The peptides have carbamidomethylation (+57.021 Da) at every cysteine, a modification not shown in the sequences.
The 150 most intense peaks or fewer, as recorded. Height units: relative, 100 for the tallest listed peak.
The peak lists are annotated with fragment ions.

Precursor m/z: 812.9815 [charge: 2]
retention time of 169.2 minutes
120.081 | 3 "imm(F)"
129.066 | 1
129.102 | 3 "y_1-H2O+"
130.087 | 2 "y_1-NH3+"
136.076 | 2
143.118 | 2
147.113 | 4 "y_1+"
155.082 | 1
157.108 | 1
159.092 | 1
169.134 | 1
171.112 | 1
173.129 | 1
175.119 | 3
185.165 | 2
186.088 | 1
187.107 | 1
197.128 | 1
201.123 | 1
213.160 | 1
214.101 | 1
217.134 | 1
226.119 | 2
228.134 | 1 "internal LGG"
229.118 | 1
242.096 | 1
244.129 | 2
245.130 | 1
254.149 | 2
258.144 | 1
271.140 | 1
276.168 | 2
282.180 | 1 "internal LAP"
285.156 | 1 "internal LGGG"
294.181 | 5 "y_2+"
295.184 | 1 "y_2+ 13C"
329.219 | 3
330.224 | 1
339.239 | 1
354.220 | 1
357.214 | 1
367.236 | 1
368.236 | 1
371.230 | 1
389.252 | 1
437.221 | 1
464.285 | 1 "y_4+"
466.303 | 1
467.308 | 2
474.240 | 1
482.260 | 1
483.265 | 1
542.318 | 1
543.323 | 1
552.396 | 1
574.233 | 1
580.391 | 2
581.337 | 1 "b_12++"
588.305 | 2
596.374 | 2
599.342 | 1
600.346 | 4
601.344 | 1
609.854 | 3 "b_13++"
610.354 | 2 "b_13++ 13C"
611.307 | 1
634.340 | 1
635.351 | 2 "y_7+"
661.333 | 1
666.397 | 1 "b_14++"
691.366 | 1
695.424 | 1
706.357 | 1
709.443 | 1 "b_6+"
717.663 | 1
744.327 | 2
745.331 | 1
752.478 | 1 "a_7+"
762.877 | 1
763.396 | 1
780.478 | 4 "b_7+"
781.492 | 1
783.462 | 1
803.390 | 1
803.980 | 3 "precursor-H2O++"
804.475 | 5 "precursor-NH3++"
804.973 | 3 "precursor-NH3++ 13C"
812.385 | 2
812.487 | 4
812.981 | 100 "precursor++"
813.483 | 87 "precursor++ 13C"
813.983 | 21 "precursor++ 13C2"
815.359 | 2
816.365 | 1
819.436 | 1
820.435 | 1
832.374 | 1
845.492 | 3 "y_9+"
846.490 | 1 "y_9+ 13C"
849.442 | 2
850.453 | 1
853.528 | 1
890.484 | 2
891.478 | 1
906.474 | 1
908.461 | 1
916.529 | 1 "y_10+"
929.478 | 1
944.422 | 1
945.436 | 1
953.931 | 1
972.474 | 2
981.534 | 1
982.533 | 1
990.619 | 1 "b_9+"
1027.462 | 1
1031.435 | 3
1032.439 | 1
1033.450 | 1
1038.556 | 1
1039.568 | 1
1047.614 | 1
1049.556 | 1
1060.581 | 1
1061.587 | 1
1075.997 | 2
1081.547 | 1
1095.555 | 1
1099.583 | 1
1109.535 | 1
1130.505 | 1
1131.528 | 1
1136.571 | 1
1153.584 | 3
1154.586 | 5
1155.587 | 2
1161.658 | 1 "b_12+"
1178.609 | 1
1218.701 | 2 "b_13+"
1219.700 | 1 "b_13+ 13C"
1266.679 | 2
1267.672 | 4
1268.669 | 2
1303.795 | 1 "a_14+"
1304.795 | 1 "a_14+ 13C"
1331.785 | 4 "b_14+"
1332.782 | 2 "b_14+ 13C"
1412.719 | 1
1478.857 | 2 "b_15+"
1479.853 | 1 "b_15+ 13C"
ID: RPTIQLAPLGGGGLFK, probability 99%
Modified residues: none | Chemical formula: C75H125N21O19 | Monoisotopic mass: 1623.9461 Da | Matched intensity: 66% | Bond coverage: 7 of 15 | Order not fixed by the main ion series: R1-L6, P8-L9

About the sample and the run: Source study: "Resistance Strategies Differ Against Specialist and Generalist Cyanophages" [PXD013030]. The sample: organism: Synechococcus; treatment: cyanophage infection. The peptides come from proteins digested with trypsin. Fragment spectra were generated by HCD and measured on Q Exactive.